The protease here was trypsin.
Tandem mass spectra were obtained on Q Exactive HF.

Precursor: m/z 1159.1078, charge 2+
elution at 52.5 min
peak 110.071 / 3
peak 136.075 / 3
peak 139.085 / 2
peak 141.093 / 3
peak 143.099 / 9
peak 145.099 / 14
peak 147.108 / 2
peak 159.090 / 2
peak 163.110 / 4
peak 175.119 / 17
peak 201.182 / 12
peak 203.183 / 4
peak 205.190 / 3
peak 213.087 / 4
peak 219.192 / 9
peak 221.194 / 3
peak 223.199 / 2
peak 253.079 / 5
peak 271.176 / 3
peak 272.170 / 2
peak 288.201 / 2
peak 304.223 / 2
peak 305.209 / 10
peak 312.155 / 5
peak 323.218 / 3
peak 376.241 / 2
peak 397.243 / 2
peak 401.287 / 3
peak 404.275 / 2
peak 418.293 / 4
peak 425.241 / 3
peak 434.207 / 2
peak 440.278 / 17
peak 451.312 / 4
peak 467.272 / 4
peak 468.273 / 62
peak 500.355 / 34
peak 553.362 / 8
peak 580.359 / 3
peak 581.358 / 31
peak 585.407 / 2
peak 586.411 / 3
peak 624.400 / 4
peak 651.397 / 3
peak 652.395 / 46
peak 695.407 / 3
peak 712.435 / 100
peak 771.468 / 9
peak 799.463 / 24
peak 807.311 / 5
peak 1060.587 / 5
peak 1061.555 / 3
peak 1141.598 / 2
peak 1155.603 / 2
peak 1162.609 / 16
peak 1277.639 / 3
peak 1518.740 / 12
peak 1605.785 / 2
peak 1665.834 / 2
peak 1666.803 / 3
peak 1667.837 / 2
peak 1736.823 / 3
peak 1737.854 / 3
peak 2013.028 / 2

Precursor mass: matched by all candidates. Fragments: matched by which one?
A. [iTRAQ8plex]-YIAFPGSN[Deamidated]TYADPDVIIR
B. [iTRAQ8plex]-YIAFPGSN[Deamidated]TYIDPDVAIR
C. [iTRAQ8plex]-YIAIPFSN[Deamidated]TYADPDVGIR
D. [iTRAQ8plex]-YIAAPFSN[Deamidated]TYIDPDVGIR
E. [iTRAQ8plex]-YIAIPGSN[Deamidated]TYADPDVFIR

Candidate A.

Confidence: 0.99
Fragment assignments:
712.435 y6
468.273 b1
652.395 b3
500.355 y4
581.358 b2
799.463 b4
175.119 y1
440.278 a1
1162.609 y10
1518.740 y14
771.468 a4
553.362 a2
312.155 int. PDV
213.087 int. DP
624.400 a3
425.241 int. PDVI
401.287 y3
136.075 immonium Y
271.176 y2-NH3
1277.639 y11
1061.555 y9
1736.823 y16
695.407 y6-NH3
288.201 y2
1605.785 b12
1665.834 y15
1155.603 b8